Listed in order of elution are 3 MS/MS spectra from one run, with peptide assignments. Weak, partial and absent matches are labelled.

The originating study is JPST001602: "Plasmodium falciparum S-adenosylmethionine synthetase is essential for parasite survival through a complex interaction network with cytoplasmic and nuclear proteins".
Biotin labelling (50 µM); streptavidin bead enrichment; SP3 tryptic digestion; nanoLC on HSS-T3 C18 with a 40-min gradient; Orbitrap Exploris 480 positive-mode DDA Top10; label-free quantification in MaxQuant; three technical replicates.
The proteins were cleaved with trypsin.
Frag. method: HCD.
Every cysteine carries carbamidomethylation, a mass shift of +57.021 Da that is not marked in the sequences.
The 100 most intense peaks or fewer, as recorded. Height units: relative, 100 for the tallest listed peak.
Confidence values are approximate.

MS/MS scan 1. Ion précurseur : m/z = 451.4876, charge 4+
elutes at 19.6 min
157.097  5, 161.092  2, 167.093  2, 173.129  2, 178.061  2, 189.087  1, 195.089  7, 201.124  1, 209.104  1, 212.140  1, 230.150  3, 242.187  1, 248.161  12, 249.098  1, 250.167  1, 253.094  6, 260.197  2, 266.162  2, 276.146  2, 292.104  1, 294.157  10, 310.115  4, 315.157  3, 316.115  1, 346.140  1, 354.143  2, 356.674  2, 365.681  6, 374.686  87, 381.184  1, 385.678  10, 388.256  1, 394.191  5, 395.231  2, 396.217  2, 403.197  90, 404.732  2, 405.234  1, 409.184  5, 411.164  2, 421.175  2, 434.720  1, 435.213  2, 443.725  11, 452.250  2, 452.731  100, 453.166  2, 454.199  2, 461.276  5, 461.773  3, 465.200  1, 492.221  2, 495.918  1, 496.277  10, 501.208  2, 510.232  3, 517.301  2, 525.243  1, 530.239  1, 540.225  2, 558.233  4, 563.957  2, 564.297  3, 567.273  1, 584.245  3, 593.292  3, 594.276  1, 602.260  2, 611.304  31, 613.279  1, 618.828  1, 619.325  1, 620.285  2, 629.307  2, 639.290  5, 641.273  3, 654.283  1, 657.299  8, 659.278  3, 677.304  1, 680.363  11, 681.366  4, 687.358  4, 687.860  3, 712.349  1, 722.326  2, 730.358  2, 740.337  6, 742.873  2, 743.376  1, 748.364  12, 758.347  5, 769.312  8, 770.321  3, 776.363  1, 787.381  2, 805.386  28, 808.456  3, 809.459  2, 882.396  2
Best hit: no confident match

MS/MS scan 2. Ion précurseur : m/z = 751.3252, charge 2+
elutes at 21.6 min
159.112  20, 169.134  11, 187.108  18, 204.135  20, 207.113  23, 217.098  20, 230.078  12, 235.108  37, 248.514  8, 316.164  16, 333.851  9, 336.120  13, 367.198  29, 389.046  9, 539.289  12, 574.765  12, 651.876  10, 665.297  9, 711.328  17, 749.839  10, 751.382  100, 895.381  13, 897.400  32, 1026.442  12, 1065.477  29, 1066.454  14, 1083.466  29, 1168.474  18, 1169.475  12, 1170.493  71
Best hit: no reliable match

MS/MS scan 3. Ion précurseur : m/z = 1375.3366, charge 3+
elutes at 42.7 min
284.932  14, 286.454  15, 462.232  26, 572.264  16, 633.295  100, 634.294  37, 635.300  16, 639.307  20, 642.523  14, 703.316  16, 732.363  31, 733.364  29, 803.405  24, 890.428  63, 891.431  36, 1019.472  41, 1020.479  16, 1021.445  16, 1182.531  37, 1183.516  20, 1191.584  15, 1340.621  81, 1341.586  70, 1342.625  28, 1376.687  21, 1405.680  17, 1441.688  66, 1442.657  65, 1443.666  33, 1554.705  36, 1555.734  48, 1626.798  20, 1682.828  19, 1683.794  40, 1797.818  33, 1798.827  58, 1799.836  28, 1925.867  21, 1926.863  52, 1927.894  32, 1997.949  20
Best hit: unassigned